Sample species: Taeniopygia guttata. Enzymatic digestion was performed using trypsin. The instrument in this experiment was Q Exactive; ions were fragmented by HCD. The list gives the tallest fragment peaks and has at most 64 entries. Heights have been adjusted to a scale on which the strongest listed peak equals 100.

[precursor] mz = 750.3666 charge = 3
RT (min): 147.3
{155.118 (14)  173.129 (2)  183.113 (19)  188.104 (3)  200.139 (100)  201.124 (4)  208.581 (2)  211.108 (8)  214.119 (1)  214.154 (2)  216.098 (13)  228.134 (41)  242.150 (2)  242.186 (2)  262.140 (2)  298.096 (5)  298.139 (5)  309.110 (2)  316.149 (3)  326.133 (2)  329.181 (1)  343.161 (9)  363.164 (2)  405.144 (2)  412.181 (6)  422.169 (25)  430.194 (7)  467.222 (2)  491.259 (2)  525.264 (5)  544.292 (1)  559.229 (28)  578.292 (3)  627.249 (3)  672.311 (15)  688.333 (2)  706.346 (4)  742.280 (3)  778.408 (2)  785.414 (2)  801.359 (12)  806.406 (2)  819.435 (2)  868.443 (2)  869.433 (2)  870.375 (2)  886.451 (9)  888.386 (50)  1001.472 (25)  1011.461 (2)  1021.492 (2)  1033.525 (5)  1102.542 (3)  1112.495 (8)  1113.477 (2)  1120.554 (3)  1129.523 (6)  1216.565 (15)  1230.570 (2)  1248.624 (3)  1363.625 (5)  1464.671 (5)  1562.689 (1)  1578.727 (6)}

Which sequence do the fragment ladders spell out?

The precursor is at m/z 750.3666, its charge is 3+, and its neutral mass is 2248.078 Da.

The y ladder begins at 19.018 (water plus a proton) and is read from the C-terminus:
y2 262.140: +243.122 = a gap that fits D + K, or R + S (order open)
y3 422.169: +160.029 = C(+57.02)
y4 559.229: +137.060 = H
y5 672.311: +113.082 = L/I
y6 801.359: +129.048 = E
y7 888.386: +87.027 = S
y8 1001.472: +113.086 = L/I
y9 1129.523: +128.051 = Q
y10 1216.565: +87.042 = S
y11 1363.625: +147.060 = F
y12 1464.671: +101.046 = T
y13 1578.727: +114.056 = N
Gap between the last y ion and the whole peptide (MH+): 670.36 = residues not identified by this step

For the b series, read from the N-terminus and start from a proton (1.007):
b2 228.134: +227.127 = a gap that fits A + R, or L/I + N, or Q + V (order open)
b3 343.161: +115.027 = D
b4 430.194: +87.033 = S
b ion 785.414: +355.220 = residues not identified by this step
b ion 886.451: +101.037 = T
b ion 1033.525: +147.074 = F
b ion 1120.554: +87.029 = S
b ion 1248.624: +128.070 = Q

b 430.194 plus y 1578.727 differs from the neutral mass plus two protons by 241.17 = a gap that fits K + L/I (order open)

That gives [227.127]DS[241.17]NTFSQLSELHC(cam)[243.122]; these steps do not settle the rest. L stands for leucine or isoleucine, which have the same mass.

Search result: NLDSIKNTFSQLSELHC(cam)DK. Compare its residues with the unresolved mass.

NL accounts for the 227.127 gap (calc. 227.127).
IK accounts for the 241.17 gap (calc. 241.179).
DK accounts for the 243.122 gap (calc. 243.122).
The peptide's calculated mass is 2248.079 Da.

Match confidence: 0.99
Peaks accounted for:
| m/z | ion |
|---|---|
| 173.13 | internal SI-CO |
| 183.11 | internal SI-H2O |
| 188.10 | internal NT-CO |
| 200.14 | a2 |
| 201.12 | internal SI |
| 211.11 | b2-NH3 |
| 214.15 | internal QL-CO |
| 216.10 | internal NT |
| 228.13 | b2 |
| 242.15 | internal QL |
| 242.19 | internal IK |
| 262.14 | y2 |
| 298.10 | internal HC(cam) |
| 298.14 | internal LDS-H2O |
| 316.15 | internal LDS |
| 326.13 | b3-NH3 |
| 329.18 | internal SQL |
| 343.16 | b3 |
| 363.16 | internal NTF |
| 405.14 | y3-NH3 |
| 412.18 | b4-H2O |
| 422.17 | y3 |
| 430.19 | b4 |
| 467.22 | internal SELH |
| 491.26 | internal KNTF |
| 525.26 | b5-H2O |
| 559.23 | y4 |
| 672.31 | y5 |
| 785.41 | b7 |
| 801.36 | y6 |
| 868.44 | b8-H2O |
| 869.43 | b8-NH3 |
| 870.38 | y7-H2O |
| 886.45 | b8 |
| 888.39 | y7 |
| 1001.47 | y8 |
| 1033.53 | b9 |
| 1102.54 | b10-H2O |
| 1112.50 | y9-NH3 |
| 1120.55 | b10 |
| 1129.52 | y9 |
| 1216.57 | y10 |
| 1248.62 | b11 |
| 1363.63 | y11 |
| 1464.67 | y12 |
| 1578.73 | y13 |